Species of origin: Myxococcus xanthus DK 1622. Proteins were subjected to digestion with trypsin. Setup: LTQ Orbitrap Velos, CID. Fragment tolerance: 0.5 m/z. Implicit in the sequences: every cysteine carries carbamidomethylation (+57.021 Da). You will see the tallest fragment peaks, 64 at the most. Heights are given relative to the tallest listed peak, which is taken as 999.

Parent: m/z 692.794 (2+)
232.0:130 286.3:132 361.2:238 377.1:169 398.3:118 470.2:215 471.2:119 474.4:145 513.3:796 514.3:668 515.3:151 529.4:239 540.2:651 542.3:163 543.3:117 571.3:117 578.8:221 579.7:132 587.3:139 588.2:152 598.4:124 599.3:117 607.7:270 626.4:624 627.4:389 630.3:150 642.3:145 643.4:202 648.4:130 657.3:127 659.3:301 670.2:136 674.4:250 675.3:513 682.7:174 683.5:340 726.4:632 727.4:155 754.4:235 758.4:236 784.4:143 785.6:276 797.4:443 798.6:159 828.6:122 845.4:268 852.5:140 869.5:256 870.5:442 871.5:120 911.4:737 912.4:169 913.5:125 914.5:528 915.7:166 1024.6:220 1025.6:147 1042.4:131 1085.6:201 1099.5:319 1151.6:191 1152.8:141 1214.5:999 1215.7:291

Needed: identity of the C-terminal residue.
K (lysine).

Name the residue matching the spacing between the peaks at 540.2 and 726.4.
Here the gap is 186.2, a match for tryptophan (W) with its residue mass of 186.1.

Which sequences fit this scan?
#1 AVDGMNAWYDDK (almost certain)

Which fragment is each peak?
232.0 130 none
286.3 132 b3
361.2 238 none
377.1 169 y3
398.3 118 none
470.2 215 none
471.2 119 none
474.4 145 none
513.3 796 none
514.3 668 none
515.3 151 none
529.4 239 none
540.2 651 y4
542.3 163 none
543.3 117 none
571.3 117 b6-NH3
578.8 221 none
579.7 132 none
587.3 139 none
588.2 152 b6
598.4 124 none
599.3 117 none
607.7 270 y10++
626.4 624 none
627.4 389 none
630.3 150 none
642.3 145 b7-NH3
643.4 202 none
648.4 130 none
657.3 127 y11++
659.3 301 b7
670.2 136 none
674.4 250 none
675.3 513 none
682.7 174 none
683.5 340 prec-H2O++
726.4 632 y5
727.4 155 y5 M+1
754.4 235 none
758.4 236 none
784.4 143 none
785.6 276 none
797.4 443 y6
798.6 159 y6 M+1
828.6 122 none
845.4 268 b8
852.5 140 none
869.5 256 none
870.5 442 none
871.5 120 none
911.4 737 y7
912.4 169 y7 M+1
913.5 125 none
914.5 528 none
915.7 166 none
1024.6 220 none
1025.6 147 none
1042.4 131 y8
1085.6 201 none
1099.5 319 y9
1151.6 191 none
1152.8 141 none
1214.5 999 y10
1215.7 291 y10 M+1

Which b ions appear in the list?
b3, b6, b7 and b8.

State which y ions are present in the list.
y3, y4, y5, y6, y7, y8, y9, y10 and y11.

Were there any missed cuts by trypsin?
Count: 0.

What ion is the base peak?
The signal at m/z 1214.5 is annotated y10: the last 10 residues (DGMNAWYDDK), charge 1+.